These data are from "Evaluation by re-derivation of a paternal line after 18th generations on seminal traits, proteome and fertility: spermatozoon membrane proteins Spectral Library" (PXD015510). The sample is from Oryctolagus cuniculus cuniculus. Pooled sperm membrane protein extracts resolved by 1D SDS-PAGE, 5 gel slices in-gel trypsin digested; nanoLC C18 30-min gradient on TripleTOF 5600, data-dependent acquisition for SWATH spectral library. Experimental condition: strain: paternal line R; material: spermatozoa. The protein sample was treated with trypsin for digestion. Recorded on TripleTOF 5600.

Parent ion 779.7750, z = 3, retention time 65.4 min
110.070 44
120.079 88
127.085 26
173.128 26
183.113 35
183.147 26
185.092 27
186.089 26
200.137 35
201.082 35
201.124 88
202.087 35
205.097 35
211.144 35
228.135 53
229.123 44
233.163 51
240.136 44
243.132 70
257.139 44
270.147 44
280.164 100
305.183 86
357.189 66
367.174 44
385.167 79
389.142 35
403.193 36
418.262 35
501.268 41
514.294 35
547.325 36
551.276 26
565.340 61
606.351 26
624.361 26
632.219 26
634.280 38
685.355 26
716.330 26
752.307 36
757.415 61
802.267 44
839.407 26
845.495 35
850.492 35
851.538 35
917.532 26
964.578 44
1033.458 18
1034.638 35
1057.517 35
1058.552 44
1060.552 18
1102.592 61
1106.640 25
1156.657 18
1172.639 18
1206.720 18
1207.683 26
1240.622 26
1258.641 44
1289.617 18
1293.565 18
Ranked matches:
1. SSNIVFSPLSVTAALATLFLGTK - 90%
Molecular formula: C108H177N25O32; Bonds covered: 8 of 22; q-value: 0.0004; Measured neutral mass: 2336.303 Da
Peaks accounted for: y3 at 305.183, y4 at 418.262, y5 at 565.340, y8 at 850.492, y10 at 1034.638, y12 at 1206.720, y17²⁺ at 845.495, b5 at 501.268, y4-NH3²⁺ at 201.124, y5-H2O at 547.325, b4-NH3 at 385.167, immonium F at 120.079